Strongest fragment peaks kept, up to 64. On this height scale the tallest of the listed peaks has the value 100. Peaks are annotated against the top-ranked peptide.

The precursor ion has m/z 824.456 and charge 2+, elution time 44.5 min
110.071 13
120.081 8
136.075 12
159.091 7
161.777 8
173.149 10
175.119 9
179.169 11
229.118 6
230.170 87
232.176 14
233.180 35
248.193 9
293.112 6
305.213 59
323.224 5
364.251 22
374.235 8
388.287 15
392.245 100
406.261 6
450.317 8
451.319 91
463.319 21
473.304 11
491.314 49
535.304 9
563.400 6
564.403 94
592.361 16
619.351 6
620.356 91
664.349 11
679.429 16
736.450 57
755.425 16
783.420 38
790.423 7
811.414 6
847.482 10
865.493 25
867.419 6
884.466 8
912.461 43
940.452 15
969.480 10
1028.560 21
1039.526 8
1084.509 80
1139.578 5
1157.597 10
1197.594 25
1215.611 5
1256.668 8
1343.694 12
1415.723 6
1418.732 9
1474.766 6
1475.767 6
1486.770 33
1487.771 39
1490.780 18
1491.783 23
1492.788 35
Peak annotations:
451.32 → y1
564.40 → y2
679.43 → y3
736.45 → y4
865.49 → y5
1028.56 → y6
1157.60 → y7
1256.67 → y8
392.25 → b1
491.31 → b2
620.36 → b3
783.42 → b4
912.46 → b5
969.48 → b6
1084.51 → b7
1197.59 → b8
847.48 → y5-H2O
1139.58 → y7-H2O
473.30 → b2-H2O
364.25 → a1
463.32 → a2
592.36 → a3
755.43 → a4
884.47 → a5
229.12 → int. VE
293.11 → int. EY
136.08 → imm Y
305.21 → intact tag
Rank 1: [TMTpro]-SVEYEGDLK[TMTpro] [99%]
Molecular formula: C61[13C]14H120N12[15N]4O24
Theoretical neutral mass: 1646.9012 Da
Backbone bonds with an ion: 8 of 8
Order not fixed by the main ion series: none

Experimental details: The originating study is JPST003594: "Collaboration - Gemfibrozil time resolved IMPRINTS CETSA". Sampled organism(s): Homo sapiens. The sample: strain: PC3; fraction: 5. The enzyme used for digestion was trypsin. MS2 spectra: HCD, acquired on Q Exactive.